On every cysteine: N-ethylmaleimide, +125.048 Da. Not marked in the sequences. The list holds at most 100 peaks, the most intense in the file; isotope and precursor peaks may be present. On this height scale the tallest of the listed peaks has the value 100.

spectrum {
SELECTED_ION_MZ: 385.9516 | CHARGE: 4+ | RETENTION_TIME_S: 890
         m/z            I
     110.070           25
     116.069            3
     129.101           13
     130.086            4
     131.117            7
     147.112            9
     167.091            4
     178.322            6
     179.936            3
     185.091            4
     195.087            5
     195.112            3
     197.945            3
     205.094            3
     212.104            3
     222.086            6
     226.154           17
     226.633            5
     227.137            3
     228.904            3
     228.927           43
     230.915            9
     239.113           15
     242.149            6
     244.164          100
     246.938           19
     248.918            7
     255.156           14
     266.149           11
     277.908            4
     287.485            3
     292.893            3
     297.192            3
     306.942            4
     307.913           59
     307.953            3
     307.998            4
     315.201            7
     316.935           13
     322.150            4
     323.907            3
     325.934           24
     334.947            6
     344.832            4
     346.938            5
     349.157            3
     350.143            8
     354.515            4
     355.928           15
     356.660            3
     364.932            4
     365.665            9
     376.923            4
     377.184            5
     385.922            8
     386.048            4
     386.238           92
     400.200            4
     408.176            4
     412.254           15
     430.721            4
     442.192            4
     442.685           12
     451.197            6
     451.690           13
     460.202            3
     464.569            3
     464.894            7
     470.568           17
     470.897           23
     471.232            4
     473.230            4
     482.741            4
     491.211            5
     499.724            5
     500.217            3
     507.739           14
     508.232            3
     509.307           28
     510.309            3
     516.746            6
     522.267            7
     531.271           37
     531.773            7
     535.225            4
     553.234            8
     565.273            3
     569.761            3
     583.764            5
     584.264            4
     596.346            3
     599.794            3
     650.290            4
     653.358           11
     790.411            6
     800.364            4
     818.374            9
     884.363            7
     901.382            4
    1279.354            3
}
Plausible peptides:
#1 LQTHPSSHGSPPAPK (confidence 0.99)
Mods: none | Formula: C67H105N21O21 | Theoretical neutral mass: 1539.7794 Da | Precursor mass error: -1.4 ppm | Share of listed intensity explained: 40% | Bond coverage: 12 of 14 | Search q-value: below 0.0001 | Order not fixed by the main ion series: L1-Q2
What each peak is:
  244.164 y2
  531.271 y11^2
  509.307 y5
  110.070 immonium H
  226.154 y2-H2O
  412.254 y4
  255.156 y5^2
  507.739 b10-H2O^2
  129.101 y1-H2O
  653.358 y7
  266.149 int PPA
  147.112 y1
  553.234 int PSSHGS
  522.267 y11-H2O^2
  315.201 y3
  531.773 y11^2 isotope
  242.149 b2
  516.746 b10^2
  790.411 y8
  377.184 b11^3
  473.230 b9^2
  322.150 int HPS
  400.200 y12^3
  130.086 y1-NH3
  354.515 y11^3
  430.721 y9-NH3^2
  344.832 b10^3
  482.741 y10^2
  508.232 b10-NH3^2
  565.273 b11^2
  510.309 y5 isotope
  596.346 y6
  599.794 y12^2
  297.192 y3-H2O

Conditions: The study's record names Yarrowia lipolytica and Rhodotorula toruloides. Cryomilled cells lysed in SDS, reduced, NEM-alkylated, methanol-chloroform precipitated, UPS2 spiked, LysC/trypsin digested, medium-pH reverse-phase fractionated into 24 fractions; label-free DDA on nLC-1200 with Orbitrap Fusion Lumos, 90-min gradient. Proteolysis was carried out with trypsin. Fragmentation technique: HCD.